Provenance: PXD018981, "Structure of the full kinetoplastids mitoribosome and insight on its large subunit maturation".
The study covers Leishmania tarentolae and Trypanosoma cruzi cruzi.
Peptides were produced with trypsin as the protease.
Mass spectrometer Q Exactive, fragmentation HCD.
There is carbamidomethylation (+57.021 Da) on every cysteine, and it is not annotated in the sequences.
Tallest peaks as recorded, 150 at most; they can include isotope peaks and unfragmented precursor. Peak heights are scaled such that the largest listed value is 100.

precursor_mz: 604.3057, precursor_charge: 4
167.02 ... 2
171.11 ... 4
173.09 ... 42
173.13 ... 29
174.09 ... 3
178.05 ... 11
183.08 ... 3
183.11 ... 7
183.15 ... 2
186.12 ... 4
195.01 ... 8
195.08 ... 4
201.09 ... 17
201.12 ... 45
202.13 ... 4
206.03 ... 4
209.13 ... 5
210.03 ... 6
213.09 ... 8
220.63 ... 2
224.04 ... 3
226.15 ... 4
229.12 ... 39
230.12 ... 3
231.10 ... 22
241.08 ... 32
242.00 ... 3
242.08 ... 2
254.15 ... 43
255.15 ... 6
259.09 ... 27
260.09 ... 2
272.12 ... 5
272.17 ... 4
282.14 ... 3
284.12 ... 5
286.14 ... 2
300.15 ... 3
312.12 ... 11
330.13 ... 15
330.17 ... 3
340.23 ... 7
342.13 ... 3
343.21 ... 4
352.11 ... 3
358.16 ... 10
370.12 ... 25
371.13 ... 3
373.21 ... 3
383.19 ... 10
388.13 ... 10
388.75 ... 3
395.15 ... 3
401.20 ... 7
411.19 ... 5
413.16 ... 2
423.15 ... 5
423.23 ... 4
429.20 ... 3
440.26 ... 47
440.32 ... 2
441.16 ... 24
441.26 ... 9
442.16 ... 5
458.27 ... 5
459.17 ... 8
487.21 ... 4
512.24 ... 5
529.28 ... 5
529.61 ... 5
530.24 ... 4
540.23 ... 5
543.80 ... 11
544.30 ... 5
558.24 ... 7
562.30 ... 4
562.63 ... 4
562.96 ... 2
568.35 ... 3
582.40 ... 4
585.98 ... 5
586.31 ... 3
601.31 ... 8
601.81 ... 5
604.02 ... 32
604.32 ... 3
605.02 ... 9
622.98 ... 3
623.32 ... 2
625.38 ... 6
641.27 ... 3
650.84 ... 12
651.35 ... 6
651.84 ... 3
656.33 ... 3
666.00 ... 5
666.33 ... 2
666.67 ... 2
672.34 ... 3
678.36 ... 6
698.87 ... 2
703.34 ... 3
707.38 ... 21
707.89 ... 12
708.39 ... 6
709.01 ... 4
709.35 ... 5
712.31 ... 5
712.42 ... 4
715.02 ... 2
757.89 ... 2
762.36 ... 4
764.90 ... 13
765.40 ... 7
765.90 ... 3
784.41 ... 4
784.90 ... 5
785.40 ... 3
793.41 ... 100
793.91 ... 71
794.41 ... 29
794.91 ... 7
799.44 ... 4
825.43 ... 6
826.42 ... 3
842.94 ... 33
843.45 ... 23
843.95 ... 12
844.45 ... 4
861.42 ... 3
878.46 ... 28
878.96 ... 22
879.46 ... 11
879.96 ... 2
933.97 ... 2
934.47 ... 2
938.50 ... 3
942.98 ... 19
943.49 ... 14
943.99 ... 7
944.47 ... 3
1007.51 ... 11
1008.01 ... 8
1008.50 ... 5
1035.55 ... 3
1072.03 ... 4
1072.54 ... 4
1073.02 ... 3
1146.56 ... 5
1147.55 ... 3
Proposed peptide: ATVEEEAVGDLVDRMSSGKPPRA, high, 99%
Modified residues: none
Calculated mass: 2413.1907 Da
Mass error: +1.2 ppm
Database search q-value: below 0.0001
Source protein: Uncharacterized protein (LtaPh_0100600, A0A640K7S3)
Residues: 220-242
Taxon: Leishmania tarentolae
Assignments: 171.11 (AV internal); 173.09 (b2); 173.13 (TV-CO internal); 174.09 (b2+i); 183.08 (EA-H2O internal); 183.11 (TV-H2O internal); 186.12 (GK internal); 201.09 (EA internal); 201.12 (TV internal); 202.13 (TV internal+i); 209.13 (y6³⁺); 220.63 (y4²⁺); 226.15 (KP internal); 229.12 (VE internal); 230.12 (VE internal+i); 231.10 (EE-CO internal); 241.08 (EE-H2O internal); 242.08 (EE-H2O internal+i); 254.15 (b3-H2O); 255.15 (b3-H2O+i); 259.09 (EE internal); 260.09 (EE internal+i); 272.12 (VGD internal); 282.14 (EAV-H2O internal); 286.14 (GDL internal); 300.15 (EAV internal); 312.12 (EEA-H2O internal); 330.13 (EEA internal); 330.17 (TVE internal); 343.21 (y3); 358.16 (VEE internal); 370.12 (EEE-H2O internal); 371.13 (EEE-H2O internal+i); 373.21 (a4); 383.19 (b4-H2O); 388.13 (EEE internal); 401.20 (b4); 423.23 (y4-NH3); 429.20 (EEAV internal); 440.26 (y4); 487.21 (VEEE internal); 512.24 (b5-H2O); 529.28 (y15³⁺); 529.61 (y15³⁺+i); 530.24 (b5); 543.80 (y10²⁺); 544.30 (y10²⁺+i); 562.30 (y16³⁺); 562.63 (y16³⁺+i); 562.96 (y16³⁺+2i); 568.35 (y5); 585.98 (y17³⁺); 586.31 (y17³⁺+i); 601.31 (y11²⁺); 601.81 (y11²⁺+i); 625.38 (y6); 641.27 (b6-H2O); 650.84 (y12²⁺); 651.35 (y12²⁺+i); 651.84 (y12²⁺+2i); 698.87 (y13-NH3²⁺); 707.38 (y13²⁺); 707.89 (y13²⁺+i); 708.39 (y13²⁺+2i); 712.31 (b7-H2O); 715.02 (y20³⁺); 764.90 (y14²⁺); 765.40 (y14²⁺+i); 765.90 (y14²⁺+2i); 784.41 (y15-H2O²⁺); 784.90 (y15-NH3²⁺); 785.40 (y15-NH3²⁺+i); 793.41 (y15²⁺); 793.91 (y15²⁺+i); 794.41 (y15²⁺+2i); 794.91 (y15²⁺+3i); 799.44 (y8); 842.94 (y16²⁺); 843.45 (y16²⁺+i); 843.95 (y16²⁺+2i); 844.45 (y16²⁺+3i); 878.46 (y17²⁺); 878.96 (y17²⁺+i); 879.46 (y17²⁺+2i); 879.96 (y17²⁺+3i); 933.97 (y18-H2O²⁺); 934.47 (y18-H2O²⁺+i); 942.98 (y18²⁺); 943.49 (y18²⁺+i); 943.99 (y18²⁺+2i); 1007.51 (y19²⁺); 1008.01 (y19²⁺+i); 1072.03 (y20²⁺)